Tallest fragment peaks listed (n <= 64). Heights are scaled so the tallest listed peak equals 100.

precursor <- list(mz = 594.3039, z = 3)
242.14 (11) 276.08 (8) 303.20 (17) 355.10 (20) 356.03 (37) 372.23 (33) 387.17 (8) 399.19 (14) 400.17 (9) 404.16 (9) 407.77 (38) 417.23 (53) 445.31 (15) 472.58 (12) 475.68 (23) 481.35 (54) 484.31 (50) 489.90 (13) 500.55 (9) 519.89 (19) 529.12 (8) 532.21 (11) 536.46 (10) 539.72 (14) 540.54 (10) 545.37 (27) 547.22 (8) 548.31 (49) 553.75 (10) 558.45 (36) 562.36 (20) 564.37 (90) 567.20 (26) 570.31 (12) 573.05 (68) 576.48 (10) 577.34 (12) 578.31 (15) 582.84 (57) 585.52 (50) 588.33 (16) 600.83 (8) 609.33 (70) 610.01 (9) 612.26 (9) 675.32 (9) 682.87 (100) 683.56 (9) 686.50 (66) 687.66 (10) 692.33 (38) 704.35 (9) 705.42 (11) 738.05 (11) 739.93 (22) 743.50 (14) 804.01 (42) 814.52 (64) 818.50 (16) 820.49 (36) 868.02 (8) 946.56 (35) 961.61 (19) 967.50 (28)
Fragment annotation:
- 303.20: y2
- 407.77: b6²⁺
- 417.23: y3
- 445.31: b2
- 481.35: b7²⁺
- 484.31: y7²⁺
- 519.89: y8²⁺
- 536.46: b8-H2O²⁺
- 545.37: b8²⁺
- 547.22: y4-NH3
- 548.31: y9²⁺
- 558.45: b3
- 564.37: y4
- 609.33: b9²⁺
- 612.26: y10²⁺
- 682.87: b10²⁺
- 686.50: b4
- 687.66: b4 iso1
- 692.33: y5
- 739.93: b11²⁺
- 743.50: b5
- 804.01: b12²⁺
- 814.52: b6
- 820.49: y6
- 961.61: b7
- 967.50: y7
Sequences that fit:
1) [+229.1629]-SQLQGAM[+15.9949]QQFNQR (near certain, 99%)
Monoisotopic mass: 1779.8889 Da
Error: +0.5 ppm
Explained intensity: 59%
Backbone bonds with an ion: 11 of 12
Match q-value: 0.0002
Taxon: Homo sapiens
Neutral mass: 1779.890 Da
Order not shown by the fragments: S1-Q2

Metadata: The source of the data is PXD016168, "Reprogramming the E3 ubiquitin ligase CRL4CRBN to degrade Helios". Taxon: Homo sapiens. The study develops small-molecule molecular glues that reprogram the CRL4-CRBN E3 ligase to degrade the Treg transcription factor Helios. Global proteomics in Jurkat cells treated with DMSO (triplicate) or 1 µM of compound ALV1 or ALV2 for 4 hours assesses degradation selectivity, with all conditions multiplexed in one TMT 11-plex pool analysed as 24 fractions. Experimental condition: run type: fraction series; strain: Jurkat; material: cells; health: T-cell acute lymphoblastic leukemia cell line; time: 4 hours; tmt channels: vehicle (DMSO) x3, ALV1 1 µM, ALV2 1 µM; fraction: 16. Enzymatic digestion was performed using trypsin. Tandem mass spectra were obtained on Orbitrap Fusion Lumos by means of CID fragmentation. MS2 resolution: low (0.5 m/z tolerance).